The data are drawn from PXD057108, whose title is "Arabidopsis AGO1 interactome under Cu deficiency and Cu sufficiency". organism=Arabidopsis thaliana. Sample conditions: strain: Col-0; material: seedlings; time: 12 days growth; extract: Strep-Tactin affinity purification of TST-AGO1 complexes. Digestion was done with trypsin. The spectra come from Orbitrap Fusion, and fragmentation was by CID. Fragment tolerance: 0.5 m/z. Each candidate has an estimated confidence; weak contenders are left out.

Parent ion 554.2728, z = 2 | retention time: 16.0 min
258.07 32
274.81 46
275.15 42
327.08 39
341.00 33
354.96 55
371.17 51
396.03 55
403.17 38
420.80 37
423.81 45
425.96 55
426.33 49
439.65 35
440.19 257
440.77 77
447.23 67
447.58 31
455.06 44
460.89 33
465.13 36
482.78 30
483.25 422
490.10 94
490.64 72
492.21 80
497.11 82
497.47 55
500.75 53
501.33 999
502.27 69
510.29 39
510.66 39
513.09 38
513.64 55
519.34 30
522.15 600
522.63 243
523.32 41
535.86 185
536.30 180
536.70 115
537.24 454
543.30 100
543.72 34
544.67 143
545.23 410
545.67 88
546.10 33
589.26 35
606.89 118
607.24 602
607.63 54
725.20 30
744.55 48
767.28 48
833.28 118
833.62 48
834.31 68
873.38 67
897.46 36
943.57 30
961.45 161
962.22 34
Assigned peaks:
- y4, 501.33
- b5, 607.24
- p-H2O(2+), 545.23
- b8, 961.45
- b7, 833.28
- b4, 492.21
- y4 isotope, 502.27
- y7, 873.38
- y2, 275.15
- b5-H2O, 589.26
Peptide call: SM[Oxidation]EKDPEKK 99%
Elemental formula: C45H78N12O18S | Calculated mass: 1106.5278 Da | Cleavages seen: 5 of 8 | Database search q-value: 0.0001 | Organism: Arabidopsis thaliana | Measured neutral mass: 1106.531 Da